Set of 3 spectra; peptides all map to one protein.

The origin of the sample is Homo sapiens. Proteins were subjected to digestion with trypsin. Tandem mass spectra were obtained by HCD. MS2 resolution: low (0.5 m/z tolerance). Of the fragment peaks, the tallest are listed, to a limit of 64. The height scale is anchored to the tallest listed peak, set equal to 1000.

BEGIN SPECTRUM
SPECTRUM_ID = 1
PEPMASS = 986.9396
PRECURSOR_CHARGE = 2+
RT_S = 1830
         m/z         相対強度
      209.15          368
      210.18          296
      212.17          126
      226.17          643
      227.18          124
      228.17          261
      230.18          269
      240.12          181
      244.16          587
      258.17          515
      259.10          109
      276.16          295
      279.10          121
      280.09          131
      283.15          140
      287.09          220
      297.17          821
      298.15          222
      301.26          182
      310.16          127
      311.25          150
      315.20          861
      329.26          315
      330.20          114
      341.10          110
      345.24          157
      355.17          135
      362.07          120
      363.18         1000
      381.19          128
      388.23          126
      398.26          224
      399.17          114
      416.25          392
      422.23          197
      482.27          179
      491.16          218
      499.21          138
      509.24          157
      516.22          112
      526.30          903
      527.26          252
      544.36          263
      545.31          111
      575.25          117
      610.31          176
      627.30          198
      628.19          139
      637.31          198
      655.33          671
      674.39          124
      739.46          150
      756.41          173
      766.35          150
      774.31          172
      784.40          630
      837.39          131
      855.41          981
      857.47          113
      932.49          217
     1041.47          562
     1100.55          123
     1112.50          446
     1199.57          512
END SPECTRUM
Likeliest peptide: DKATQTESAWAEEYSEK, 0.99
Fragment ions: 226.17 [b2-18] | 244.16 [b2] | 258.17 [y2-18] | 276.16 [y2] | 297.17 [b3-18] | 315.20 [b3] | 345.24 [y3-18] | 363.18 [y3] | 388.23 [a4] | 398.26 [b4-18] | 416.25 [b4] | 509.24 [y4-17] | 516.22 [a5] | 526.30 [y4] | 544.36 [b5] | 545.31 [b5 13C] | 627.30 [b6-18] | 637.31 [y5-18] | 655.33 [y5] | 756.41 [b7-18] | 766.35 [y6-18] | 774.31 [b7] | 784.40 [y6] | 837.39 [y7-18] | 855.41 [y7] | 932.49 [b9] | 1041.47 [y8] | 1100.55 [b10-18] | 1112.50 [y9] | 1199.57 [y10]

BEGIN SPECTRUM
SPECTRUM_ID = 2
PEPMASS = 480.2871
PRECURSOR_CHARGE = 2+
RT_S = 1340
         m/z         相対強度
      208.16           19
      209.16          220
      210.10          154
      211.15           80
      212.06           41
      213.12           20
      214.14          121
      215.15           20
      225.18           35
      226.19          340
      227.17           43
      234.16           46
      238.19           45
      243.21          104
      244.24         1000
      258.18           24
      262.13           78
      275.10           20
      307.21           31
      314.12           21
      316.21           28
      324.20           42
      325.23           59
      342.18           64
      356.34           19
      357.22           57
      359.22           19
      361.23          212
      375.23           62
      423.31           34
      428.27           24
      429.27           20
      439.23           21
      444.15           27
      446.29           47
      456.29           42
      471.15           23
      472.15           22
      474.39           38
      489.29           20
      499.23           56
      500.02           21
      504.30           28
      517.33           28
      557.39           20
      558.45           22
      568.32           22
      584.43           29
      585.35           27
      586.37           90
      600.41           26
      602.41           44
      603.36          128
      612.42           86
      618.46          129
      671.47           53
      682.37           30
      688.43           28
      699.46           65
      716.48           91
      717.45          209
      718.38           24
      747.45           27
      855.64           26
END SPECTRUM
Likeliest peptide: NKVNFIPK, 0.99
Fragment ions: 225.18 [b2-18] | 226.19 [y2-18 or b2-17] | 243.21 [b2] | 244.24 [y2] | 324.20 [b3-18] | 325.23 [b3-17] | 342.18 [b3] | 357.22 [y3] | 428.27 [a4] | 439.23 [b4-17] | 456.29 [b4] | 504.30 [y4] | 586.37 [b5-17] | 600.41 [y5-18] | 603.36 [b5] | 618.46 [y5] | 688.43 [a6] | 716.48 [b6] | 717.45 [y6] | 718.38 [y6 13C]

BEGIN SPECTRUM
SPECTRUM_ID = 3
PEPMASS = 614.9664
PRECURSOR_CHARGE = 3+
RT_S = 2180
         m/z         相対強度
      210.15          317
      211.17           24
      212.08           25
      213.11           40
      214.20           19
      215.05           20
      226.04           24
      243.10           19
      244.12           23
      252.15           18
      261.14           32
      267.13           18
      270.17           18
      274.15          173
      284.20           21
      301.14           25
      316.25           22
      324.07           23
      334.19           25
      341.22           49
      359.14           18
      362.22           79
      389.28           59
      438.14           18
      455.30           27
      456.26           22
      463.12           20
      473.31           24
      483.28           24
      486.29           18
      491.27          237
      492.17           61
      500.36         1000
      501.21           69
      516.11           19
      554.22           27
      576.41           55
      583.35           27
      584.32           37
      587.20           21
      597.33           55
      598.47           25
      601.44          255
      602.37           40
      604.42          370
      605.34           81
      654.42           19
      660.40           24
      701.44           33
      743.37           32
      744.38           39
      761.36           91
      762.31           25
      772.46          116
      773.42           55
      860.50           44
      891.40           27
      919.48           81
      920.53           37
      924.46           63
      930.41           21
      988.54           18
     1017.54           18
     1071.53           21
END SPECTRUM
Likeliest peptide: [Gln->pyro-Glu]-QLHEIPAFYC[Carbamidomethyl]PDKNK, 0.99
Fragment ions: 244.12 [y2-17] | 261.14 [y2] | 334.19 [a3] | 362.22 [b3] | 389.28 [y3] | 473.31 [b4-18] | 491.27 [b4] | 492.17 [b4 13C] | 583.35 [y5-18] | 584.32 [y5-17] | 601.44 [y5] | 602.37 [y5 13C] | 604.42 [b5] | 605.34 [b5 13C] | 701.44 [b6] | 743.37 [y6-18] | 744.38 [y6-17] | 761.36 [y6] | 762.31 [y6 13C] | 772.46 [b7] | 773.42 [b7 13C] | 919.48 [b8] | 920.53 [b8 13C] | 924.46 [y7] | 1071.53 [y8]

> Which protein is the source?
Protein FAM117B (FAM117B, Q6P1L5).

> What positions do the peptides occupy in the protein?
DKATQTESAWAEEYSEK (247-263), QLHEIPAFYCPDKNK (487-501), NKVNFIPK (500-507).

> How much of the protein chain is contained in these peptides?
The coverage comes to 38 of 589 residues, or 6%.